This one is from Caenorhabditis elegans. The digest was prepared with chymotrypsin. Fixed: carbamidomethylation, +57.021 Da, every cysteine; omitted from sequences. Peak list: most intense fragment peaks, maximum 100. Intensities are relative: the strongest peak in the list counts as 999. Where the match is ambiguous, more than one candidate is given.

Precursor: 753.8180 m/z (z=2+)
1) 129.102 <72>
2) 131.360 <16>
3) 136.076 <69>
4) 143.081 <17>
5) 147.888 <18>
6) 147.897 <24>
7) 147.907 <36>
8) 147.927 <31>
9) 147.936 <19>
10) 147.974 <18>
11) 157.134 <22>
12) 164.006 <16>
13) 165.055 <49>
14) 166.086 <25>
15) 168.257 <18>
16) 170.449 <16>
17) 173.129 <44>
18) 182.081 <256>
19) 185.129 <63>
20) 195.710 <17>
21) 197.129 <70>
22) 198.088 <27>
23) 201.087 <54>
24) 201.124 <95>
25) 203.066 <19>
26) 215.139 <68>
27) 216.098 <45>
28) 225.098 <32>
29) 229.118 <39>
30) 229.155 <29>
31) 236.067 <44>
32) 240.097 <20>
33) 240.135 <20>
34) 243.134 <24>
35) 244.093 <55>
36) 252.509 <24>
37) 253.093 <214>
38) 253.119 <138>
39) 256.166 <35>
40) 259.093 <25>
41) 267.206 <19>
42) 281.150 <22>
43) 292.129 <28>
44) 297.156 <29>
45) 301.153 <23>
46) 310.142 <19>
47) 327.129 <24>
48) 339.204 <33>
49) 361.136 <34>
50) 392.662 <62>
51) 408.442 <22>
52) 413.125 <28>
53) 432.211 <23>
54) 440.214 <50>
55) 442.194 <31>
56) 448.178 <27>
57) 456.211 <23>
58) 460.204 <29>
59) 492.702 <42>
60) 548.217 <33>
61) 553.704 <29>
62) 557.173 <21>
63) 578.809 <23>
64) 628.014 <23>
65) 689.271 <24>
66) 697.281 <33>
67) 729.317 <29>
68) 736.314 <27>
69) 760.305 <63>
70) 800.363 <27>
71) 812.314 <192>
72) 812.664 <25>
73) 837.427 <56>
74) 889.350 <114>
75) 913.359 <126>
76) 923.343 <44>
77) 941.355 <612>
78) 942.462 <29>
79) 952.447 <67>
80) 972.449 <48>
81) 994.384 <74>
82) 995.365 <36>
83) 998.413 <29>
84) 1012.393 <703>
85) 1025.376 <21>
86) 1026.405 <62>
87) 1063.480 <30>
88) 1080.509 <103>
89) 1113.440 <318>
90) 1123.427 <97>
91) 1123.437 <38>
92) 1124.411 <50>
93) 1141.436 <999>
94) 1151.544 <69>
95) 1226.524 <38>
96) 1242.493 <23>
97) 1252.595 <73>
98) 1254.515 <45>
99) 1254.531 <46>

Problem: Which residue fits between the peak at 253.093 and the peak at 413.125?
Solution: The separation is 160.032, consistent with cysteine (C) with carbamidomethylation at residue mass 160.031.

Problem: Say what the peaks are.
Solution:
182.081: y1
253.119: y2
253.093: b2
413.125: b3
812.314: b6
941.355: b7
1012.393: b8
1141.436: b9
1254.515: b10
923.343: b7-H2O
994.384: b8-H2O
995.365: b8-NH3
1123.427: b9-H2O
1124.411: b9-NH3
225.098: a2
913.359: a7
1113.440: a9
1226.524: a10
157.134: internal IA-CO
185.129: internal IA
201.087: internal EA
215.139: internal EI-CO
216.098: internal NE-CO
243.134: internal EI
244.093: internal NE
259.093: internal EE
136.076: imm Y

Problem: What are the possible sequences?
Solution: DHCRNEEAEIAY (99%)

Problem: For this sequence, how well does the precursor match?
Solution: A theoretical m/z of 753.8175 puts the error at +0.6 ppm.